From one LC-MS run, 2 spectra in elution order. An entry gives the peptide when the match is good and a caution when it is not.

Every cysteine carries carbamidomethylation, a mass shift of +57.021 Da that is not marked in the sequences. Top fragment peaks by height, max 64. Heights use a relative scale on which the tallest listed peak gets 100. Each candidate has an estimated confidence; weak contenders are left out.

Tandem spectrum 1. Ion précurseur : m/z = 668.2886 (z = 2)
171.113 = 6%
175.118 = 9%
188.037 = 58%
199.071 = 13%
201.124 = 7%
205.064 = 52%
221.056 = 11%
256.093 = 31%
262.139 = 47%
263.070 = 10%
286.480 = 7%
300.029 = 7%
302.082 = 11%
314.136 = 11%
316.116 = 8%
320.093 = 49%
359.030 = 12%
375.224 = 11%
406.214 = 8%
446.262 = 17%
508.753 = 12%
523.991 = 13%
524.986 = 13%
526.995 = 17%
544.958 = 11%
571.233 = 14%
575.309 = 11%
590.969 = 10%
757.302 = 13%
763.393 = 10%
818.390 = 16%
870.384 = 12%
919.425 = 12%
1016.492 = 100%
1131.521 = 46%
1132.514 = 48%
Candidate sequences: no peptide assigned
Observed mass: 1334.563 Da

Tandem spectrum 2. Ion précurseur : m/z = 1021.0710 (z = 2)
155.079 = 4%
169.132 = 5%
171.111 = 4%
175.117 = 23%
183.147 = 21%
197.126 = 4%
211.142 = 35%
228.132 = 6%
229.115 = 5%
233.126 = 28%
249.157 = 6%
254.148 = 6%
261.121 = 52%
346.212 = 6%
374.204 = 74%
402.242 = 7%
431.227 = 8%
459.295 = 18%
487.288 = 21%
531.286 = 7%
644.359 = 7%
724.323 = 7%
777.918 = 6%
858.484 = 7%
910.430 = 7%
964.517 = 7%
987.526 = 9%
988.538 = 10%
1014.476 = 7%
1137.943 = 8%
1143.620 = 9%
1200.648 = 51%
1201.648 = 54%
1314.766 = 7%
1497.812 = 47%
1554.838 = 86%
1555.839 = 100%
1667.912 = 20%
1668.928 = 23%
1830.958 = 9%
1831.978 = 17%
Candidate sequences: {"IPYIGPSLGGVETLVE(me)QVR": "50%", "IPYIGPSLGGVE(me)TLVEQVR": "20%"}
Observed mass: 2040.127 Da
Peak labels, assuming the first:
- 1555.839: y15 isotope
- 1554.838: y15
- 374.204: b3
- 1201.648: y11 isotope
- 261.121: internal PY
- 1200.648: y11
- 1497.812: y14
- 211.142: b2
- 233.126: internal PY-CO
- 175.117: y1
- 1668.928: y16 isotope
- 487.288: b4
- 183.147: a2
- 1667.912: y16
- 459.295: a4
- 988.538: y8 isotope
- 1143.620: y10
- 987.526: y8
- 431.227: internal PYIG
- 964.517: y18^2+
- 644.359: y5
- 402.242: y3
- 777.918: y15^2+
- 346.212: a3
- 228.132: internal QV
- 229.115: internal VE
- 155.079: internal GP
- 171.111: internal IG

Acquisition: The enzyme used for digestion was trypsin. Spectrometer: Q Exactive.